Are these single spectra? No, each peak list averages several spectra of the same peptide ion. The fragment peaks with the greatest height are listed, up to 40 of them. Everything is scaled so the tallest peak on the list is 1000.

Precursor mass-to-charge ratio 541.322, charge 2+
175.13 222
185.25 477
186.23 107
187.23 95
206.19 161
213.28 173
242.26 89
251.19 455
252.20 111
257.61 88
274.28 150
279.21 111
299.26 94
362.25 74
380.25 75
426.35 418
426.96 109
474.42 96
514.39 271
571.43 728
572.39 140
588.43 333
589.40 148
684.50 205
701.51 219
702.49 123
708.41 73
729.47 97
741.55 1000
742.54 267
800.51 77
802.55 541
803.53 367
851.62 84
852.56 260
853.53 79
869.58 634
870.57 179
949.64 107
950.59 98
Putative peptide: VLQGLGPLER [near certain]
Mods: none; Theoretical neutral mass: 1080.6291 Da; Matched intensity: 58%; Backbone bonds with an ion: 6 of 9; Order not fixed by the main ion series: V1-L2, P7-E9
Fragment annotation: 175.13: y1 | 185.25: a2 | 213.28: b2 | 362.25: y7-H2O++ | 380.25: b4-H2O | 426.35: y8-H2O++ | 514.39: y4 | 571.43: y5 | 572.39: y5 13C | 684.50: y6 | 741.55: y7 | 742.54: y7 13C | 851.62: y8-H2O | 852.56: y8-NH3 | 853.53: y8-NH3 13C | 869.58: y8 | 870.57: y8 13C

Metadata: Organism(s): Zea mays. Fragmented using HCD. Low-resolution MS/MS; allow 0.5 m/z on fragment masses.